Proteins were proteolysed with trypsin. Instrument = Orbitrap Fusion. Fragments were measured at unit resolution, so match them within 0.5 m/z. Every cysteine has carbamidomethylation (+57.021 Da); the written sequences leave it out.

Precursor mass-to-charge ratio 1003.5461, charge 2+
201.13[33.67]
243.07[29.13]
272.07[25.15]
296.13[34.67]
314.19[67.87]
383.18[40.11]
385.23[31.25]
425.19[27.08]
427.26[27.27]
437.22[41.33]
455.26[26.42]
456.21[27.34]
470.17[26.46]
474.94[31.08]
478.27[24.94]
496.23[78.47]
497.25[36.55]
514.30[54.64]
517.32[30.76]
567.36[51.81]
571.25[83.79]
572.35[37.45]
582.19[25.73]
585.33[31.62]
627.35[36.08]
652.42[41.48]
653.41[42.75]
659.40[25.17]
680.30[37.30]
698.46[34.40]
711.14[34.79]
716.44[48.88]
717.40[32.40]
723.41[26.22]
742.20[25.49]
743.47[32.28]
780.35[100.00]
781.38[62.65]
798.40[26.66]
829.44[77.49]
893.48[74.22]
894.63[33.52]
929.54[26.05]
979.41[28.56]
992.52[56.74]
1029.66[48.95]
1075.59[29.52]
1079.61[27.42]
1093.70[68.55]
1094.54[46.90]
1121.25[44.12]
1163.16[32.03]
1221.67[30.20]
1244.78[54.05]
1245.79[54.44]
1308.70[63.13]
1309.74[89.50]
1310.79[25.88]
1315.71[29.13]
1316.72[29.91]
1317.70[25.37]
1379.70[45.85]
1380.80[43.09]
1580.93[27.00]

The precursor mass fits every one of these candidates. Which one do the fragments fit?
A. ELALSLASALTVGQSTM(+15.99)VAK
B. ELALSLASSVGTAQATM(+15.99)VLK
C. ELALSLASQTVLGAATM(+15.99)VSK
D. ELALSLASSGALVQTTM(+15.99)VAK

Choice C (ELALSLASQTVLGAATM(+15.99)VSK).

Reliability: high, 99%
Annotation: {"y6": 652.42, "y7": 723.41, "y8": 780.35, "y9": 893.48, "y10": 992.52, "y11": 1093.70, "y12": 1221.67, "y13": 1308.70, "y14": 1379.70, "b2": 243.07, "b3": 314.19, "b4": 427.26, "b5": 514.30, "b6": 627.35, "b7": 698.46, "y11-H2O": 1075.59, "b3-H2O": 296.13, "y8 13C": 781.38, "y9 13C": 894.63, "y11 13C": 1094.54, "y14 13C": 1380.80}